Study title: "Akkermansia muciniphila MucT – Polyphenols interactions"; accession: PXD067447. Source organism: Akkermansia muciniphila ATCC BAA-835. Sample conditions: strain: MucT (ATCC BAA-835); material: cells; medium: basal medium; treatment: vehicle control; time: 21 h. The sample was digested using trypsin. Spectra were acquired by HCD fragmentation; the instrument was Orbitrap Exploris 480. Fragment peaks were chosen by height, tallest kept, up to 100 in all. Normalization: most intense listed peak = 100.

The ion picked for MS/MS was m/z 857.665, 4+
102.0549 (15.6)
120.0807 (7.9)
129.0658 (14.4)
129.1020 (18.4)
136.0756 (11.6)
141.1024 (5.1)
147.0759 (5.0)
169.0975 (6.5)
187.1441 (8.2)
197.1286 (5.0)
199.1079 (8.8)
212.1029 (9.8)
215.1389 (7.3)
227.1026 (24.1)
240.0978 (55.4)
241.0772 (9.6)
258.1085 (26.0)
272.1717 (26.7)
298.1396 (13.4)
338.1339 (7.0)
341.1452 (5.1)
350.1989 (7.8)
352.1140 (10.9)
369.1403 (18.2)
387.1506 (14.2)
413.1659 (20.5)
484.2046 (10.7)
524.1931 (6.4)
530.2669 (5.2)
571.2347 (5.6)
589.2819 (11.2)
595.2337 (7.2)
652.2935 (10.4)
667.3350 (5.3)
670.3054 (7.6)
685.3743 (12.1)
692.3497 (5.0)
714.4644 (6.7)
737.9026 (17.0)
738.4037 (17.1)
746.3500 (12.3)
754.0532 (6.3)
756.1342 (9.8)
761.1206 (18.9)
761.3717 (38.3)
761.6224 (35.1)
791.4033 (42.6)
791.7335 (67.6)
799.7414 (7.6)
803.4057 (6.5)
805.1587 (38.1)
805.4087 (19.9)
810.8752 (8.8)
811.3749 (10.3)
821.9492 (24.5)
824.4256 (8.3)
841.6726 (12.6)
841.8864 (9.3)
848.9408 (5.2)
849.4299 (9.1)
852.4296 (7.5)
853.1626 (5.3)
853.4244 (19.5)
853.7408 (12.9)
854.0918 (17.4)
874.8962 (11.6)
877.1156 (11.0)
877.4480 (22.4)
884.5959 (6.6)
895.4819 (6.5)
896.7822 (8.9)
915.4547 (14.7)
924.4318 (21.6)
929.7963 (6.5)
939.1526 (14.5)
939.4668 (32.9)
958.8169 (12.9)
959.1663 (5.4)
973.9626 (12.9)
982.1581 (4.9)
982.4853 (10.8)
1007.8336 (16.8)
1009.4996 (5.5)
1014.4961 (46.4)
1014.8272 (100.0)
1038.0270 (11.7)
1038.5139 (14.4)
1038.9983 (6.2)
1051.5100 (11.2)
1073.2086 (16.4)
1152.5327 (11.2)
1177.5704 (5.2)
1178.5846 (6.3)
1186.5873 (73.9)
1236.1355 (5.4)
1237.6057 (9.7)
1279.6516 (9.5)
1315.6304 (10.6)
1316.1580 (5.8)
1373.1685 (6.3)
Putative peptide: EQEPEADASVPSIKVVQEGAADFSEDAAREPR
How sure: firm
Elemental formula: C144H227N41O56
Matched intensity: 52%
Backbone bonds with an ion: 17 of 31
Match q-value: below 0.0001
Protein: Transcription termination factor Rho (rho, B2UQ10)
Measured neutral mass: 3426.631 Da
Peak annotations:
102.0549  a1
120.0807  imm(F)
240.0978  b2-H2O
241.0772  b2-NH3
258.1085  b2
272.1717  y2
298.1396  int. PEA
350.1989  y6 2+
369.1403  b3-H2O
387.1506  b3
413.1659  int. PEAD
484.2046  b4
571.2347  int. PEADAS
589.2819  y10 2+
595.2337  b5-H2O
692.3497  y19 3+
746.3500  y14 2+
791.4033  y22 3+
791.7335  y22 3+ isotope
810.8752  y15 2+
811.3749  y15 2+ isotope
824.4256  y23 3+
853.1626  prec-H2O 4+
853.4244  y24 3+
874.8962  y16 2+
877.1156  y25 3+
877.4480  y25 3+ isotope
915.4547  y26 3+
924.4318  y17 2+
973.9626  y18 2+
982.1581  y28 3+
982.4853  y28 3+ isotope
1014.4961  y29 3+
1014.8272  y29 3+ isotope
1038.0270  y19 2+
1177.5704  y10
1186.5873  y22 2+
1236.1355  y23 2+
1279.6516  y24 2+